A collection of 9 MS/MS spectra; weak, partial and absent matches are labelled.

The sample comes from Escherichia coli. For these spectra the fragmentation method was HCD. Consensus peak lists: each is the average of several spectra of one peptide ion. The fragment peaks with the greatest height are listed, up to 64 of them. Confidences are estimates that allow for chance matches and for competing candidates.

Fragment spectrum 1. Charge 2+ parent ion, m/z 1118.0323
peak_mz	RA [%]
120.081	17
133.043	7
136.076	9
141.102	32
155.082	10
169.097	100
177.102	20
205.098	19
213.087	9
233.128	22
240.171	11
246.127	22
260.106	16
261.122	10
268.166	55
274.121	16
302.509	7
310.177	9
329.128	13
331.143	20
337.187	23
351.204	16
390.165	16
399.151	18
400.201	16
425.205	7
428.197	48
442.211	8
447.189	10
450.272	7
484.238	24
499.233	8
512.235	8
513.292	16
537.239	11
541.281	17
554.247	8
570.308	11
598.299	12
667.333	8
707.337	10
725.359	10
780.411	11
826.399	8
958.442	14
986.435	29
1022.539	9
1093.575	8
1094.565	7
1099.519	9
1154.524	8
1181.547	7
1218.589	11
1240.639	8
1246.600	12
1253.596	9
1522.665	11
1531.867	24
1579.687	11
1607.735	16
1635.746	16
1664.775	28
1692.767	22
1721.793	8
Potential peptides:
1) CRRGFEMDFAELLLEDYK | 90%
Modifications: none
Residues the ladder does not order: C1-D8, E11-L12, Y17-K18
Peak assignments: y2 = 310.177; y3 = 425.205; y4 = 554.247; y5 = 667.333; y6 = 780.411; y8 = 1022.539; y9 = 1093.575; y10 = 1240.639; b14-NH3 = 1664.775; imm F = 120.081; imm Y = 136.076; y9 13C = 1094.565

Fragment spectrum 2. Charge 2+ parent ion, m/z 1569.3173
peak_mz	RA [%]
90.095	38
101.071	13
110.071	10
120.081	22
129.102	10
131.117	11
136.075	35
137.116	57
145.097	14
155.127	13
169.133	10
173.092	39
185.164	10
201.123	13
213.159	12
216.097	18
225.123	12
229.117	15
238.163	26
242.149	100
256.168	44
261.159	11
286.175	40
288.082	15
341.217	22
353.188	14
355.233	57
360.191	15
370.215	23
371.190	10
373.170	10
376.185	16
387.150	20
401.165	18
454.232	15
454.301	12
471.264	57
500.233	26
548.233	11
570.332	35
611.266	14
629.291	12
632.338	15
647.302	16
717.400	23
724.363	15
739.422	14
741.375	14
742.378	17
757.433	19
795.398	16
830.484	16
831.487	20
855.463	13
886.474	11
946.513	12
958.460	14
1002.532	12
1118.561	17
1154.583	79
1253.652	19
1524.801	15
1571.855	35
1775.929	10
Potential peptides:
1) TALYTK[Label:13C(6)15N(2)]AEQQLDKDSAIVPVYYYVNAR[Label:13C(6)15N(4)] | 90%
Modifications: a heavy SILAC label on K6 and a heavy SILAC label on R27
Species: Escherichia coli
Residues the ladder does not order: T1-A2, Y4-A7, Q9-D14, S15-I17, P19-V20, Y23-R27
Peak assignments: y5 = 632.338; y6 = 795.398; y7 = 958.460; y9 = 1154.583; y10 = 1253.652; y13 = 1524.801; b2 = 173.092; b3 = 286.175; b7 = 757.433; b8 = 886.474; b7-H2O = 739.422; a2 = 145.097; int. PVY = 360.191; imm Q = 101.071; imm Y = 136.075

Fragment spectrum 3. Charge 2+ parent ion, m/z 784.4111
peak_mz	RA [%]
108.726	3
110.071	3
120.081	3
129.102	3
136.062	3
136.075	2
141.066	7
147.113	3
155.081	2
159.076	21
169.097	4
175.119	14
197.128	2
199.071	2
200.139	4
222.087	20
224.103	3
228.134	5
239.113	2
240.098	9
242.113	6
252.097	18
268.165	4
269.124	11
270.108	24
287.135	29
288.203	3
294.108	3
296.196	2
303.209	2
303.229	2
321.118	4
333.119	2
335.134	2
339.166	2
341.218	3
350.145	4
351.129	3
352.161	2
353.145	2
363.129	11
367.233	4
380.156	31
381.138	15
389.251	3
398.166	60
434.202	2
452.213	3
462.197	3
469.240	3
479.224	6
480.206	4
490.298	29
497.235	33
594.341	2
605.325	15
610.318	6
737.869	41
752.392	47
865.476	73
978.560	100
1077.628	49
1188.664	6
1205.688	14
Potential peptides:
1) M[Oxidation]SQQVIIFDTTLR | 99%
Modifications: oxidation on M1
Species: Escherichia coli
Residues the ladder does not order: M1-Q3
Peak assignments: y1 = 175.119; y2 = 288.203; y3 = 389.251; y4 = 490.298; y5 = 605.325; y6 = 752.392; y7 = 865.476; y8 = 978.560; y9 = 1077.628; y10 = 1205.688; b3 = 363.129; y10-NH3 = 1188.664; y10-H2O^2 = 594.341; a3 = 335.134; int. QV-CO = 200.139; int. QV = 228.134; int. QVI = 341.218; imm F = 120.081

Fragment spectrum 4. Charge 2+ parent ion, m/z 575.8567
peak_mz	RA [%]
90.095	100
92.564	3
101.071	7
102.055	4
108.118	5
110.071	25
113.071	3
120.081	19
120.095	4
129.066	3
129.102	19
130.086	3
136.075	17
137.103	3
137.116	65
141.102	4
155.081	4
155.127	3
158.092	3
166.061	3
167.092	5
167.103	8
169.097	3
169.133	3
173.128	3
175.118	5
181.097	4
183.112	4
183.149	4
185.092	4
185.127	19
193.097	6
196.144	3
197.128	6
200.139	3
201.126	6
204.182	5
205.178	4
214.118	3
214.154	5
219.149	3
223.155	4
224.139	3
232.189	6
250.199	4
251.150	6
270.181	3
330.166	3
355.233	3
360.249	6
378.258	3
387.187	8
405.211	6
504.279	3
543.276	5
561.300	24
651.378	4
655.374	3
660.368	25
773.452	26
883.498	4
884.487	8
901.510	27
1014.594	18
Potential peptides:
1) K[Label:13C(6)15N(2)]LQLVGVGYR[Label:13C(6)15N(4)] | 99%
Modifications: a heavy SILAC label on K1 and a heavy SILAC label on R10
Species: Escherichia coli
Residues the ladder does not order: G8-Y9
Peak assignments: y1 = 185.127; y3 = 405.211; y4 = 504.279; y5 = 561.300; y6 = 660.368; y7 = 773.452; y8 = 901.510; y9 = 1014.594; b2 = 250.199; b3 = 378.258; y8-NH3 = 884.487; b2-H2O = 232.189; b3-H2O = 360.249; int. GVG = 214.118; int. LVG = 270.181; int. LQL = 355.233; imm Q = 101.071; imm Y = 136.075

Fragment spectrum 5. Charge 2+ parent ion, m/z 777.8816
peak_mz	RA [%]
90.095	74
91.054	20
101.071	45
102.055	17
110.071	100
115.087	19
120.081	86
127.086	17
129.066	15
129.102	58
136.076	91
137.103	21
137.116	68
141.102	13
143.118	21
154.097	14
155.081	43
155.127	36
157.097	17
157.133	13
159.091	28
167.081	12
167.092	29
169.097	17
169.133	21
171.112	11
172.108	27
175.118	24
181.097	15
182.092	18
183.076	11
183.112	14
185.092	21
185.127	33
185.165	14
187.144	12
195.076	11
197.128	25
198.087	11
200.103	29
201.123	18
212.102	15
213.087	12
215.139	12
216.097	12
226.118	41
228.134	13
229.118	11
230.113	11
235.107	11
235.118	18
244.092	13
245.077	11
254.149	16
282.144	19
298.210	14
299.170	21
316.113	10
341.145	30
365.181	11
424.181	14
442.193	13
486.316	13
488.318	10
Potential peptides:
1) SPQEMLDEAVQTAK[Label:13C(6)15N(2)] | 40%
2) SPQEMIDEAVQTAK[Label:13C(6)15N(2)] | 20%
Peak assignments, assuming the first: y1 = 155.127; b2 = 185.092; b4 = 442.193; y1-H2O = 137.116; b2-H2O = 167.081; b4-H2O = 424.181; a2 = 157.097; imm Q = 101.071; imm E = 102.055

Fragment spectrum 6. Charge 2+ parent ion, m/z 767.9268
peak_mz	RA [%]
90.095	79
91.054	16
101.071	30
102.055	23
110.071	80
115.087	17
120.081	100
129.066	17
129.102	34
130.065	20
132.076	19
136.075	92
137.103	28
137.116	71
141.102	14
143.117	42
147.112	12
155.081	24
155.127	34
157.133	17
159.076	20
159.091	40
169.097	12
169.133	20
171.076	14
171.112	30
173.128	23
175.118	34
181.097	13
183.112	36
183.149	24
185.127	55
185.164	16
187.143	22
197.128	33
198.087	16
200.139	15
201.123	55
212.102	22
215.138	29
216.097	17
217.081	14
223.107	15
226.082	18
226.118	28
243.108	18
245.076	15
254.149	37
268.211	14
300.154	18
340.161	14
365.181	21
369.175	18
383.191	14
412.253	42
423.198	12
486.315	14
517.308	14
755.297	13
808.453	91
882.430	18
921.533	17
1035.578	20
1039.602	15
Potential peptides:
1) GTIDLNLPLADNLR[Label:13C(6)15N(4)] | 90%
Modifications: a heavy SILAC label on R14
Species: Escherichia coli
Residues the ladder does not order: G1-T2, I3-L5, P8-D11, N12-L13
Peak assignments: y1 = 185.127; y3 = 412.253; y7 = 808.453; y8 = 921.533; y9 = 1035.578; b2 = 159.076; b3-H2O = 254.149; b4-H2O = 369.175

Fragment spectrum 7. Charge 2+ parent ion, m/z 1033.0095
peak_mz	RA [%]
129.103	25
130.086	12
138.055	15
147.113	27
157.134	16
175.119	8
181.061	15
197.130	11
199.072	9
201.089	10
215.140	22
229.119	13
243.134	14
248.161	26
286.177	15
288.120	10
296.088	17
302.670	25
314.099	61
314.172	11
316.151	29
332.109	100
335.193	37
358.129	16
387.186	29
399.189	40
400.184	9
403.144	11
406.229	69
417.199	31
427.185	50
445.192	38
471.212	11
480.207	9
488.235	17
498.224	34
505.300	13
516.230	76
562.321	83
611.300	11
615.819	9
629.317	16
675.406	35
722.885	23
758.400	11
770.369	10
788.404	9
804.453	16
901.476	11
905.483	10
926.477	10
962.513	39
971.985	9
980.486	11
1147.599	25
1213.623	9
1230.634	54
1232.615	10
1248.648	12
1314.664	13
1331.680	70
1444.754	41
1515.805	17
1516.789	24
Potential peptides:
1) ESDLALM[Carbamidomethyl]TNAGTEIGVASTK | 99%
Modifications: carbamidomethylation on M7
Species: Escherichia coli
Residues the ladder does not order: E1-D3, N9-A10, G11-T12
Peak assignments: y1 = 147.113; y2 = 248.161; y3 = 335.193; y4 = 406.229; y5 = 505.300; y6 = 562.321; y7 = 675.406; y8 = 804.453; y10 = 962.513; y12 = 1147.599; y13 = 1248.648; b3 = 332.109; b4 = 445.192; b5 = 516.230; b6 = 629.317; y1-H2O = 129.103; y1-NH3 = 130.086; y13-H2O = 1230.634; y13-H2O^2 = 615.819; b2-H2O = 199.072; b3-H2O = 314.099; b4-H2O = 427.185; b5-H2O = 498.224; b6-H2O = 611.300; a4 = 417.199; a5 = 488.235; int. EI-CO = 215.140; int. DL = 229.119; int. EI = 243.134; int. GTE = 288.120; int. SDL = 316.151; int. SDLA = 387.186

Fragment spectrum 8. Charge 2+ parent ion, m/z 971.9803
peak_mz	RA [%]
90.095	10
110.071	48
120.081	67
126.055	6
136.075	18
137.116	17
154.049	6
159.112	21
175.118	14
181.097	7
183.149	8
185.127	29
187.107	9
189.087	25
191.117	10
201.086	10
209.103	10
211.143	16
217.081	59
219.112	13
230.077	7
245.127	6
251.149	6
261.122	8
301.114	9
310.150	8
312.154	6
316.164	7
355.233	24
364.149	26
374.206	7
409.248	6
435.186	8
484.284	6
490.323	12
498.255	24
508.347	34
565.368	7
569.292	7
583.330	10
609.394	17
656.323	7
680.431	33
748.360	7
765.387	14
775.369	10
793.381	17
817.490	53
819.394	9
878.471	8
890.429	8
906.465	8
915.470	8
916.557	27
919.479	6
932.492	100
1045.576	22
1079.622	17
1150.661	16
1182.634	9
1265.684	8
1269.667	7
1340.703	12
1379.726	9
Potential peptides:
1) SEFAENDAYVHATPLIR[Label:13C(6)15N(4)] | 99%
Modifications: a heavy SILAC label on R17
Species: Escherichia coli
Residues the ladder does not order: S1-E2, P14-I16
Peak assignments: y1 = 185.127; y4 = 508.347; y5 = 609.394; y6 = 680.431; y7 = 817.490; y8 = 916.557; y9 = 1079.622; y10 = 1150.661; y11 = 1265.684; y12 = 1379.726; b2 = 217.081; b3 = 364.149; b4 = 435.186; a2 = 189.087; int. PL-CO = 183.149; int. FA-CO = 191.117; int. AE = 201.086; int. HA = 209.103; int. PL = 211.143; int. FA = 219.112; int. ND = 230.077; int. NDA = 301.114; int. HAT = 310.150; imm H = 110.071; imm F = 120.081; imm Y = 136.075

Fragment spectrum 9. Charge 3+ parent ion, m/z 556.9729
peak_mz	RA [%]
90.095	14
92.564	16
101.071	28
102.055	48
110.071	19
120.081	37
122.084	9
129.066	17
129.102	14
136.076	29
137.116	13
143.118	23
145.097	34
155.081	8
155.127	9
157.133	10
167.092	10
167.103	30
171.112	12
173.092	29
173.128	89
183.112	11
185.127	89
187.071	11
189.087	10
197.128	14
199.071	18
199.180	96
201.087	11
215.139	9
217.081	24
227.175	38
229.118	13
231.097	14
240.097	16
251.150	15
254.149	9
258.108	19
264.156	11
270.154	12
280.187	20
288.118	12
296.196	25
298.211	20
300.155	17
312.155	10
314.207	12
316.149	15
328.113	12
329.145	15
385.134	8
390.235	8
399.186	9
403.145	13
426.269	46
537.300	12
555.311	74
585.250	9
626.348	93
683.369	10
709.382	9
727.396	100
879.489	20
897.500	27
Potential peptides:
1) ILSIDTEGLTAEQIR[Label:13C(6)15N(4)] | 99%
Modifications: a heavy SILAC label on R15
Species: Escherichia coli
Residues the ladder does not order: I4-E7, G8-L9
Peak assignments: y1 = 185.127; y2 = 298.211; y3 = 426.269; y4 = 555.311; y5 = 626.348; y6 = 727.396; y8 = 897.500; b2 = 227.175; b3 = 314.207; y4-H2O = 537.300; y6-H2O = 709.382; y8-H2O = 879.489; b3-H2O = 296.196; a2 = 199.180; int. GL-CO = 143.118; int. TA-CO = 145.097; int. TA-H2O = 155.081; int. GL = 171.112; int. TA = 173.092; int. EG = 187.071; int. DT-CO = 189.087; int. LT-H2O = 197.128; int. DT-H2O = 199.071; int. AE = 201.087; int. LT = 215.139; int. DT = 217.081; int. ID = 229.118; int. TE = 231.097; int. EQ-H2O = 240.097; int. EQ = 258.108; int. TEG = 288.118; int. EGL = 300.155; int. SID = 316.149; int. AEQ = 329.145; int. DTEG = 403.145; imm Q = 101.071; imm E = 102.055